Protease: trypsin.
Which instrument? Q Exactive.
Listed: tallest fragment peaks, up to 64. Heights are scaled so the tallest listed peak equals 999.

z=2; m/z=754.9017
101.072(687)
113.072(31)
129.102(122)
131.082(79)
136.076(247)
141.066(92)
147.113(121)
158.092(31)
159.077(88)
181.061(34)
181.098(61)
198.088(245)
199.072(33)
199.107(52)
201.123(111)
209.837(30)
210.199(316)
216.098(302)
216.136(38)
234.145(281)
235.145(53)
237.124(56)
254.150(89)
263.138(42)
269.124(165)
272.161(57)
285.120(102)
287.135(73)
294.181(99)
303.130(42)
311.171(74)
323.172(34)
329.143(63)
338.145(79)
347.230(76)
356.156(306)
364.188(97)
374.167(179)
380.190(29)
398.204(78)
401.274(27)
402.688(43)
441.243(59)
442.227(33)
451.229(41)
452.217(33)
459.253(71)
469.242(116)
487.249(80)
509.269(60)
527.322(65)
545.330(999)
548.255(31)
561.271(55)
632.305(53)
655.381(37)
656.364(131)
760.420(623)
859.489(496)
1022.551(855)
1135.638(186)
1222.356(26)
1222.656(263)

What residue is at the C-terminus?
Lysine, written K.

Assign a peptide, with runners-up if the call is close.
ASQSLYVSQPTISK [0.99]

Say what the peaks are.
545.330 y5, 1022.551 y9, 101.072 imm Q, 760.420 y7, 859.489 y8, 356.156 b4-H2O, 216.098 internal SQ, 234.145 y2, 136.076 imm Y, 198.088 internal SQ-H2O, 1135.638 y10, 374.167 b4, 269.124 b3-H2O, 656.364 y6-NH3, 129.102 y1-H2O, 147.113 y1, 469.242 b5-H2O, 201.123 internal SL, 285.120 internal SQS-H2O, 364.188 internal SLY, 141.066 b2-H2O, 159.077 b2, 487.249 b5, 131.082 a2, 347.230 y3, 287.135 b3, 459.253 a5, 527.322 y5-H2O, 181.098 internal PT-H2O, 632.305 b6-H2O, 235.145 internal YV-CO, 199.107 internal PT, 263.138 internal YV, 303.130 internal SQS, 216.136 y2-H2O, 655.381 y6-H2O

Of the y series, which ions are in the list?
y1, y2, y3, y5, y7, y8, y9 and y10.